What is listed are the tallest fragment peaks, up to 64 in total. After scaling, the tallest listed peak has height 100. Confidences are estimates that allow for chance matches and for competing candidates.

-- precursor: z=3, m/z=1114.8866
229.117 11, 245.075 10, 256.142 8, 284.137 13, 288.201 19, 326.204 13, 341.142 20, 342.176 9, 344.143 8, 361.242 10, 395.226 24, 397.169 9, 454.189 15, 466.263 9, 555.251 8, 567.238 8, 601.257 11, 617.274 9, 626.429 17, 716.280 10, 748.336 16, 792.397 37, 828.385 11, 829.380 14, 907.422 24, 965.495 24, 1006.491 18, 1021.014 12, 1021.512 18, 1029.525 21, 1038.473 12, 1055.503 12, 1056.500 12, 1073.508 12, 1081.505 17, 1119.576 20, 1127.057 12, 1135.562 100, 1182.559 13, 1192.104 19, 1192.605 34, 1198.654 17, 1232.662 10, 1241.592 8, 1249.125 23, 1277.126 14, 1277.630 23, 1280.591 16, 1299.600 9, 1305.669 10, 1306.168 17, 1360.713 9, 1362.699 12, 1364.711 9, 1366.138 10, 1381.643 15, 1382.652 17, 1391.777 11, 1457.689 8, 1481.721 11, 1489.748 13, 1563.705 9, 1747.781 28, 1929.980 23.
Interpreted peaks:
  1135.562 y19 2+
  792.397 y6
  1192.605 y20 2+ isotope
  907.422 y7
  965.495 y16 2+
  1249.125 y21 2+
  1929.980 y16
  1029.525 y17 2+
  1119.576 y9
  341.142 internal PDQ
  1192.104 y20 2+
  1006.491 y8
  1021.512 y17-NH3 2+ isotope
  1306.168 y22 2+ isotope
  454.189 b5-H2O
  1489.748 y12
  1127.057 y19-NH3 2+
  1056.500 b10-NH3
  1021.014 y17-NH3 2+
  1362.699 y23 2+
  1055.503 b10-H2O
  229.117 internal LD
  828.385 b8-H2O
  601.257 b6-H2O
  716.280 b7-NH3
  1232.662 y10
  361.242 y3
  1305.669 y22 2+
  397.169 b4-H2O
  1360.713 y11
  342.176 internal NLN
  567.238 internal PDQPE
Proposed sequence: EGLDGFNLNLPDQPETLEQILVDC(+57.02)RDTLK
Match probability: 0.99
PTMs: carbamidomethylation on C24
Mass error: -2.1 ppm
Cleavages seen: 15 of 28
From protein: Glutamate decarboxylase 3 (gad3, A0A671VKH2)
Taxon: Sparus aurata
Order not shown by the fragments: E1-F6, P11-D12, P14-L17, C24-D26, T27-K29

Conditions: Taxon: Sparus aurata. Experimental condition: material: skin mucus; treatment: hypoxia. The digest was prepared with trypsin. Mass spectrometer: Q Exactive.